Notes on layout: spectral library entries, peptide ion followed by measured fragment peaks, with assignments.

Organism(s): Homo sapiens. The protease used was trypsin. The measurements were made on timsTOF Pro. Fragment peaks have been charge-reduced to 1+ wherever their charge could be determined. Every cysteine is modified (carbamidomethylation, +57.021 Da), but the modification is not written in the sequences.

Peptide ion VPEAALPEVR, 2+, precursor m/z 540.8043
227.102 44 int(PE)
264.131 30
274.188 30 y2+
289.163 26
298.138 128 int(PEA)
313.078 29
322.169 45
326.169 61 b3+
369.175 131 int(PEAA)
382.171 25
397.191 42
401.215 25
403.232 56 y3+
410.188 28
420.741 31
426.230 66
435.271 28
440.246 44
454.271 36
468.246 80 b5+
482.253 251
489.281 31
500.282 555 y4+
501.243 73
501.316 46
510.258 36
510.289 65
543.256 46
571.293 28
579.319 80
588.348 78
595.369 25
610.353 28
613.367 321 y5+
614.358 86
623.348 40
634.335 28
684.403 341 y6+
691.377 25
694.380 30
695.373 44
708.361 26
717.389 134
734.352 38
755.440 999 y7+
781.391 33
782.426 58
799.469 31
801.417 31
805.431 39
818.444 204
836.485 71
840.485 88
852.413 78
853.429 71
866.480 42 y8-H2O+
867.477 59
869.447 67
884.484 643 y8+
981.519 52
981.536 645 y9+
1058.565 30
1080.537 405
1080.600 193 precursor+
Probability: 99%

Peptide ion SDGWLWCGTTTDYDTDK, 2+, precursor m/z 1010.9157
269.168 61
375.202 61
400.164 83
418.172 128 a4+
442.188 61
446.167 289 b4+
472.217 108 int(DGWL)
478.219 133 y4+
484.218 67
503.190 80
531.249 138
532.269 71
542.243 53
559.251 525 b5+
588.227 68
621.745 55
717.338 230 a6+
719.314 56
727.326 104 b6-H2O+
745.325 311 b6+
753.263 53
756.306 107 y6+
819.863 63
836.422 62
847.381 53
857.354 60 y7+
861.941 81
864.901 70
905.365 228 b7+
913.405 66
927.457 108
932.521 53
936.950 55
946.887 69
951.485 145
981.363 62
1001.915 55 precursor-H2O++
1003.466 86
1013.430 69
1059.464 68 y9+
1091.518 64
1114.549 271
1116.468 97 y10+
1117.457 168
1185.577 434
1276.506 290 y11+
1278.515 70
1279.536 64
1293.011 67
1313.636 262
1315.660 75
1419.687 68
1441.700 126
1462.578 235 y12+
1464.597 74
1528.728 266
1621.822 301
1656.804 57
1678.744 98
1870.901 121
2020.834 441 precursor+
2021.077 249
2040.992 999
2197.942 74
Probability: 99%